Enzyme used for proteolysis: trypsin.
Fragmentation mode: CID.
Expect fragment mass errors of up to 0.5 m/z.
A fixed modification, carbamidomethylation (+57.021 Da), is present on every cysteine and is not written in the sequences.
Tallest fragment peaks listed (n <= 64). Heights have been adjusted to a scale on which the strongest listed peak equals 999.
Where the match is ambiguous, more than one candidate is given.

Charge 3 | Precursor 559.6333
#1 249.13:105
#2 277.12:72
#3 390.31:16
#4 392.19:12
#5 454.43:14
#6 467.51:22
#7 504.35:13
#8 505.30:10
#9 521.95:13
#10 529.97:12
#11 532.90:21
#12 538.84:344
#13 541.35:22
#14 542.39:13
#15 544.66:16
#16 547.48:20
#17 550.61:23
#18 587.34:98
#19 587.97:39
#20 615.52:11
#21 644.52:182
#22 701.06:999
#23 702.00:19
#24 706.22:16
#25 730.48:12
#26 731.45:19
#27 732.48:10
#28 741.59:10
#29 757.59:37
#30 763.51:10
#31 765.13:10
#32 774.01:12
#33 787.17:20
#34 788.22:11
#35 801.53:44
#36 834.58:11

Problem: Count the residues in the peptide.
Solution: The peptide is 14 residues long.

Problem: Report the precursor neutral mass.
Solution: 1675.878 Da, obtained as 3 × (m/z − 1.00728).

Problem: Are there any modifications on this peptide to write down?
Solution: No.

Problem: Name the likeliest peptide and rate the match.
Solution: YIINPTVEEKEVSR (prob. 0.99)

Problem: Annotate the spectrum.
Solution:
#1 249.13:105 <a2>
#2 277.12:72 <b2>
#3 390.31:16 <none>
#4 392.19:12 <none>
#5 454.43:14 <none>
#6 467.51:22 <none>
#7 504.35:13 <none>
#8 505.30:10 <none>
#9 521.95:13 <none>
#10 529.97:12 <none>
#11 532.90:21 <none>
#12 538.84:344 <y9²⁺>
#13 541.35:22 <none>
#14 542.39:13 <none>
#15 544.66:16 <none>
#16 547.48:20 <none>
#17 550.61:23 <none>
#18 587.34:98 <y10²⁺>
#19 587.97:39 <none>
#20 615.52:11 <none>
#21 644.52:182 <y11²⁺>
#22 701.06:999 <y12²⁺>
#23 702.00:19 <none>
#24 706.22:16 <none>
#25 730.48:12 <none>
#26 731.45:19 <none>
#27 732.48:10 <none>
#28 741.59:10 <none>
#29 757.59:37 <y13²⁺>
#30 763.51:10 <none>
#31 765.13:10 <none>
#32 774.01:12 <none>
#33 787.17:20 <none>
#34 788.22:11 <none>
#35 801.53:44 <b7>
#36 834.58:11 <none>

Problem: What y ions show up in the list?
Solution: y9, y10, y11, y12 and y13.